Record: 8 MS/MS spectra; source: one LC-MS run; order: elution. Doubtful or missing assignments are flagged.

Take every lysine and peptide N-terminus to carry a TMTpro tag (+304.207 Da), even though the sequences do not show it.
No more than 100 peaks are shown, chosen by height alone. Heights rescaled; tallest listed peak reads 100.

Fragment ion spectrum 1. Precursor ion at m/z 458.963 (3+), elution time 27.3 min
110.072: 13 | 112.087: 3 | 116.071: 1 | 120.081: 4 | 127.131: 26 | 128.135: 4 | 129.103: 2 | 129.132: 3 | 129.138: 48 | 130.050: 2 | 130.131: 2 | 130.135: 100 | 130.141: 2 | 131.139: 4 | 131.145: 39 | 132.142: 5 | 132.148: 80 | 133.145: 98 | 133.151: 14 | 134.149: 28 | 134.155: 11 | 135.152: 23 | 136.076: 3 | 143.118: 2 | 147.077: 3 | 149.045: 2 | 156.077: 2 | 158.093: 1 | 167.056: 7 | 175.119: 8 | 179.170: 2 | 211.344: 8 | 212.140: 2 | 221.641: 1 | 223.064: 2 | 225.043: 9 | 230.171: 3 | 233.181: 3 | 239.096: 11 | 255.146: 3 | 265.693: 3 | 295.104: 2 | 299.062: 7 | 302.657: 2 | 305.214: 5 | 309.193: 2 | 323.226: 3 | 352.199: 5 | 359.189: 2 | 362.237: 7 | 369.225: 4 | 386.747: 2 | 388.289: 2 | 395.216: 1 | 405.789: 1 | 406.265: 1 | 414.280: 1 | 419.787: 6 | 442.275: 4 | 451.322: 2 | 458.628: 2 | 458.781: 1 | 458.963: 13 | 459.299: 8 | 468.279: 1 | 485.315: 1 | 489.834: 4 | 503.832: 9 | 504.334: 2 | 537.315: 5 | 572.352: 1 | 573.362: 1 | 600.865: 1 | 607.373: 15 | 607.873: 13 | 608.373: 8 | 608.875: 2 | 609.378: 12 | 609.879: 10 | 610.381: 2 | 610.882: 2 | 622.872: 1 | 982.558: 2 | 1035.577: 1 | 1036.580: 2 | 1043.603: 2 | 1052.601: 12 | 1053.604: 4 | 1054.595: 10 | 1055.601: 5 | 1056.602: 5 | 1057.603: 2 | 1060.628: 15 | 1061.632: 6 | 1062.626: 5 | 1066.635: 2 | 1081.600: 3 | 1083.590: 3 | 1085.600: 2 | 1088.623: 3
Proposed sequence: TKPAPPR
How sure: 40%
Annotated peaks:
| m/z | ion |
|---|---|
| 175.119 | y1 |
| 369.225 | y3 |
| 537.315 | y5 |
| 485.315 | y6++ |
| 406.265 | b1 |
| 419.787 | b2++ |
| 503.832 | b4++ |
| 158.093 | y1-NH3 |
| 255.146 | y2-NH3 |
| 352.199 | y3-NH3 |
| 458.963 | parent+++ |
| 112.087 | immonium R-NH3 |
| 305.214 | cleaved tag |
| 127.131 | reporter |
| 128.135 | reporter |
| 129.132 | reporter |
| 129.138 | reporter |
| 130.131 | reporter |
| 130.135 | reporter |
| 130.141 | reporter |
| 131.139 | reporter |
| 131.145 | reporter |
| 132.142 | reporter |
| 132.148 | reporter |
| 133.145 | reporter |
| 133.151 | reporter |
| 134.149 | reporter |
| 134.155 | reporter |
| 135.152 | reporter |
| 459.299 | parent+++ isotope |
| 504.334 | b4++ isotope |

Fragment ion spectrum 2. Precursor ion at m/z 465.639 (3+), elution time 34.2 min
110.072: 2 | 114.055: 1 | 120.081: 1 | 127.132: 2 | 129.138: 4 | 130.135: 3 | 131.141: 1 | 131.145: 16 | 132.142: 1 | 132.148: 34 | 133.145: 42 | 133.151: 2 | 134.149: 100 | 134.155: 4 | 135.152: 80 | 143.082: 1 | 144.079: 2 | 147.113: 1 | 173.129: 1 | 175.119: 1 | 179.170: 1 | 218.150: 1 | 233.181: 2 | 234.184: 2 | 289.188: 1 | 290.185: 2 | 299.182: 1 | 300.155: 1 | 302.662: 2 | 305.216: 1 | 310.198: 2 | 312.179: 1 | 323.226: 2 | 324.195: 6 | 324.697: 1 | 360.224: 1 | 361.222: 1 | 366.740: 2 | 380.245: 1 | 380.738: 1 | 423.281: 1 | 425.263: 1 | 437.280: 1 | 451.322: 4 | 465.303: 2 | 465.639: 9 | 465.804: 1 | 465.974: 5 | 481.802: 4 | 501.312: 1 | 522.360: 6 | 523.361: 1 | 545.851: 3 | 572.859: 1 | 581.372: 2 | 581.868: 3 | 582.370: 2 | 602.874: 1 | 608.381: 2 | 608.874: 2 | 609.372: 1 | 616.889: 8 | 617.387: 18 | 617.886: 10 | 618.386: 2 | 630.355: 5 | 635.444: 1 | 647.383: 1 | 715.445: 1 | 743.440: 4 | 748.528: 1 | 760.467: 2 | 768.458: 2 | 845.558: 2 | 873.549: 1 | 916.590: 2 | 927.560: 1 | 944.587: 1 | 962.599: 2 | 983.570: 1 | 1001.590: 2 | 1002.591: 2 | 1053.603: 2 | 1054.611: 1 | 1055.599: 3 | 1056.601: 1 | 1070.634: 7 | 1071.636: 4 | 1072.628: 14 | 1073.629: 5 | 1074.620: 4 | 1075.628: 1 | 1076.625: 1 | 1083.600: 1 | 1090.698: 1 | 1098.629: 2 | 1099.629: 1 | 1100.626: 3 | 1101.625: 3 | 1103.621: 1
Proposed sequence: RGEIIAK
How sure: 50%
Annotated peaks:
| m/z | ion |
|---|---|
| 451.322 | y1 |
| 522.360 | y2 |
| 635.444 | y3 |
| 748.528 | y4 |
| 647.383 | b3 |
| 324.195 | b3++ |
| 760.467 | b4 |
| 380.738 | b4++ |
| 873.549 | b5 |
| 437.280 | b5++ |
| 944.587 | b6 |
| 916.590 | y6-H2O |
| 501.312 | b2-NH3 |
| 630.355 | b3-NH3 |
| 743.440 | b4-NH3 |
| 927.560 | b6-NH3 |
| 845.558 | a5 |
| 465.639 | parent+++ |
| 300.155 | int. GEI |
| 305.216 | cleaved tag |
| 127.132 | reporter |
| 129.138 | reporter |
| 130.135 | reporter |
| 131.141 | reporter |
| 131.145 | reporter |
| 132.142 | reporter |
| 132.148 | reporter |
| 133.145 | reporter |
| 133.151 | reporter |
| 134.149 | reporter |
| 134.155 | reporter |
| 135.152 | reporter |
| 324.697 | b3++ isotope |
| 465.974 | parent+++ isotope |
| 523.361 | y2 isotope |

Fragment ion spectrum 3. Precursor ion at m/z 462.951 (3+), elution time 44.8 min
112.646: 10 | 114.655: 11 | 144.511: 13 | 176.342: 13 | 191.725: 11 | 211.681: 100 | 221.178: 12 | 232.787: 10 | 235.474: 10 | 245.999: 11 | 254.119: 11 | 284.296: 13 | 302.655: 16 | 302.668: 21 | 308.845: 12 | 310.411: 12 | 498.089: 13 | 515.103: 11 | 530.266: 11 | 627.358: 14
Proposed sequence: none found

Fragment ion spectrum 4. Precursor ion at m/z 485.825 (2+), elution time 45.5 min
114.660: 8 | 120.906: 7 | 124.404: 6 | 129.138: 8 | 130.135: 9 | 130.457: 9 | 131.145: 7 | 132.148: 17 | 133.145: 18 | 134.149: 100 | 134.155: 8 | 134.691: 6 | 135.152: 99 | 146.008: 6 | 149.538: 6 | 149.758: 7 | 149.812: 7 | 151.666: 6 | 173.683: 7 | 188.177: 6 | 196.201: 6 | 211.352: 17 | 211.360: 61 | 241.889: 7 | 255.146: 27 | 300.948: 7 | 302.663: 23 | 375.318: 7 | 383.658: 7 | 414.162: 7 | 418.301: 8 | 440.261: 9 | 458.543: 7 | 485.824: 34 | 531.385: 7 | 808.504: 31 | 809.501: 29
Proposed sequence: unknown

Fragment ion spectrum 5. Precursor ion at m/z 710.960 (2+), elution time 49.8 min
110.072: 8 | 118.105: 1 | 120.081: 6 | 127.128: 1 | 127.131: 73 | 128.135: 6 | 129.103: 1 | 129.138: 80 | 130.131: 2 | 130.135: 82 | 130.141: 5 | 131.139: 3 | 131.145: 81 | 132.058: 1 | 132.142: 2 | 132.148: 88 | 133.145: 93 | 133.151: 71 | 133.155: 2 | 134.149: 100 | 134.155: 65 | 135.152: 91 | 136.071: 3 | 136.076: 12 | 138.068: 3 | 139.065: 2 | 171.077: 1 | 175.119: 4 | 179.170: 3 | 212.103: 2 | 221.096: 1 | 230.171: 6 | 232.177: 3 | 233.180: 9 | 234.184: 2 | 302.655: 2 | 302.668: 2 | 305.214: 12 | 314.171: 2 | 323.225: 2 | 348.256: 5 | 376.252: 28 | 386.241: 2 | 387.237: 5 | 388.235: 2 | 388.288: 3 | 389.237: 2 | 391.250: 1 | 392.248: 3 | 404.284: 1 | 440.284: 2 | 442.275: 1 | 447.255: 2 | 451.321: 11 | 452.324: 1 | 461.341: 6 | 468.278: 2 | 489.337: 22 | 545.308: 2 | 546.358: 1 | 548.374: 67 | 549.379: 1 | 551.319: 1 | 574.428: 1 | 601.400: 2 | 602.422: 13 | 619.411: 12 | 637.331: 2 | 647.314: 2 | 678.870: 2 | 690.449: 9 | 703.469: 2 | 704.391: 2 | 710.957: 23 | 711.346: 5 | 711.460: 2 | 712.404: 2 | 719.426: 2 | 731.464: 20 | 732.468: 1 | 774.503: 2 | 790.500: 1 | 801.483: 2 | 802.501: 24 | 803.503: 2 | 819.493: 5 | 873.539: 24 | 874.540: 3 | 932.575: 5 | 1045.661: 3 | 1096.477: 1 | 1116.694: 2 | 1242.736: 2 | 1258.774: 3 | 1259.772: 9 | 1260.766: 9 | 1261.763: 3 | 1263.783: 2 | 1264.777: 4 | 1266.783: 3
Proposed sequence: LELAAAPK
How sure: 55%
Annotated peaks:
| m/z | ion |
|---|---|
| 451.321 | y1 |
| 548.374 | y2 |
| 619.411 | y3 |
| 690.449 | y4 |
| 731.464 | b4 |
| 802.501 | b5 |
| 873.539 | b6 |
| 601.400 | y3-H2O |
| 703.469 | a4 |
| 774.503 | a5 |
| 710.957 | parent++ |
| 314.171 | int. ELA |
| 305.214 | cleaved tag |
| 127.128 | reporter |
| 127.131 | reporter |
| 128.135 | reporter |
| 129.138 | reporter |
| 130.131 | reporter |
| 130.135 | reporter |
| 130.141 | reporter |
| 131.139 | reporter |
| 131.145 | reporter |
| 132.142 | reporter |
| 132.148 | reporter |
| 133.145 | reporter |
| 133.151 | reporter |
| 133.155 | reporter |
| 134.149 | reporter |
| 134.155 | reporter |
| 135.152 | reporter |
| 452.324 | y1 isotope |
| 549.379 | y2 isotope |
| 711.460 | parent++ isotope |
| 732.468 | b4 isotope |
| 803.503 | b5 isotope |
| 874.540 | b6 isotope |

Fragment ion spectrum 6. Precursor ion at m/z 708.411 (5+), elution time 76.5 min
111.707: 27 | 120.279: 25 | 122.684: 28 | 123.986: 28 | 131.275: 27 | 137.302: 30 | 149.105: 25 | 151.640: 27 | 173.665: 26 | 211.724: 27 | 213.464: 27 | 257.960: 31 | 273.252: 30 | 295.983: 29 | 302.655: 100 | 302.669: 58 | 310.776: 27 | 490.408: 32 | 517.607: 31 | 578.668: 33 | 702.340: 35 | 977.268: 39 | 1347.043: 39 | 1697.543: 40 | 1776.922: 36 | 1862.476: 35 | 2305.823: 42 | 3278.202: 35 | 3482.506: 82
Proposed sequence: no confident match

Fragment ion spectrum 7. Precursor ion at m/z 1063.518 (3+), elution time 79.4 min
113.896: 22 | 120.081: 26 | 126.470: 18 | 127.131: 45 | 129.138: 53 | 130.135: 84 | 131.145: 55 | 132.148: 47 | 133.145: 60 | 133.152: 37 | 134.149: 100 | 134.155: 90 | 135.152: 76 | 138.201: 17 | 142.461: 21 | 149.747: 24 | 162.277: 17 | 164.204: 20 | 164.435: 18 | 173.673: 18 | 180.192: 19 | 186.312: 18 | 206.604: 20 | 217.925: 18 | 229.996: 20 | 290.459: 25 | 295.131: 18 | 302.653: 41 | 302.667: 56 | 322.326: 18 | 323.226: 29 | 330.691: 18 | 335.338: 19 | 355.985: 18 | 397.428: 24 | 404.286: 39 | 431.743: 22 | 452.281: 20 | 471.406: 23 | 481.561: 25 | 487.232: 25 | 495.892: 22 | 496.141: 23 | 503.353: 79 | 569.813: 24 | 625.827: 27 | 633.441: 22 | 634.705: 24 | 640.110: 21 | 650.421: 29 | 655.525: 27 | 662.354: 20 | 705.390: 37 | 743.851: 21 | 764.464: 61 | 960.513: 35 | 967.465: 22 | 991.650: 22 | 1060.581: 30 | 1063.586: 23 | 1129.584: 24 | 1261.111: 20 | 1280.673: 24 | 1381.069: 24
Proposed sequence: no reliable match

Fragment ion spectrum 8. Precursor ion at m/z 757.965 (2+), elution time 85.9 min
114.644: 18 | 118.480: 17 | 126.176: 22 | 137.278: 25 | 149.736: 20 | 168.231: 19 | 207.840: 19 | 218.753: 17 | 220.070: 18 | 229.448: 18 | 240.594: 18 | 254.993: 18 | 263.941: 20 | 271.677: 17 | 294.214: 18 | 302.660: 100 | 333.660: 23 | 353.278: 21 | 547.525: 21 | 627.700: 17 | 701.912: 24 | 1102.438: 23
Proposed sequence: not identified

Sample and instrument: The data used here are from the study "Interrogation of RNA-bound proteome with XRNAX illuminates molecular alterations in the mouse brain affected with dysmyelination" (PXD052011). Organism of origin: Mus musculus. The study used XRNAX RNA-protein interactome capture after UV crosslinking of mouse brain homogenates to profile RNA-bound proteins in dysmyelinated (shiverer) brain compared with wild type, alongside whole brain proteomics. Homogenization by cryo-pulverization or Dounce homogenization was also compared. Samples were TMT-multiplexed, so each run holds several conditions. Experimental condition: material: whole brain. Cleavage enzyme: trypsin. Spectra from Q Exactive HF-X, fragmentation method HCD.